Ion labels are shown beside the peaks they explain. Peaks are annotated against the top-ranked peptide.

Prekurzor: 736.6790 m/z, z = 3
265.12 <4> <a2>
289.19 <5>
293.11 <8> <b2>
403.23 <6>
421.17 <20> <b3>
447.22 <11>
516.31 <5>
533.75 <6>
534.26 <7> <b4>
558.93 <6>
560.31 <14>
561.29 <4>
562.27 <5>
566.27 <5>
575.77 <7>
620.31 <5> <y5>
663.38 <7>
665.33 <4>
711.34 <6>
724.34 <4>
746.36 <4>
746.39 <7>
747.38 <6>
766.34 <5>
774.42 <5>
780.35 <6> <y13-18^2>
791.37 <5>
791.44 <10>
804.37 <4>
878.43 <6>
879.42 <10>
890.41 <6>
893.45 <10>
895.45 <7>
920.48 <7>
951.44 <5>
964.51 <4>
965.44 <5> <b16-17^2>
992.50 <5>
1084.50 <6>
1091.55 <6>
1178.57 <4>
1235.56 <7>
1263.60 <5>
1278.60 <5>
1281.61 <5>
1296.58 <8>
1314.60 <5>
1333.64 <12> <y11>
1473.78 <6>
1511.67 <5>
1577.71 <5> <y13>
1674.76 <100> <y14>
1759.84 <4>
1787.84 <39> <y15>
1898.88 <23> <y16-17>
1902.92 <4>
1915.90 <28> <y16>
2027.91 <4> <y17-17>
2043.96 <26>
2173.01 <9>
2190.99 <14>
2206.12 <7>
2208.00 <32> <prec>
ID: YEQLPEDVGHC(+71.04)FVTWADK 90%
Calculated mass: 2206.9994 Da; Bond coverage: 6 of 17; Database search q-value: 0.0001; Observed mass: 2207.015 Da; Order taken from the database: Y1-E2, E6-D7, V8-V13, T14-K18

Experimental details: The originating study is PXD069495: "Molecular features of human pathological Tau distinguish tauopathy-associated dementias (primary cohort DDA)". Organism: Homo sapiens. The sample: material: cerebral cortex; clinical group: chronic traumatic encephalopathy; extract: sarkosyl-insoluble fraction. Proteins were proteolysed with trypsin. Tandem mass spectra were obtained on timsTOF Pro.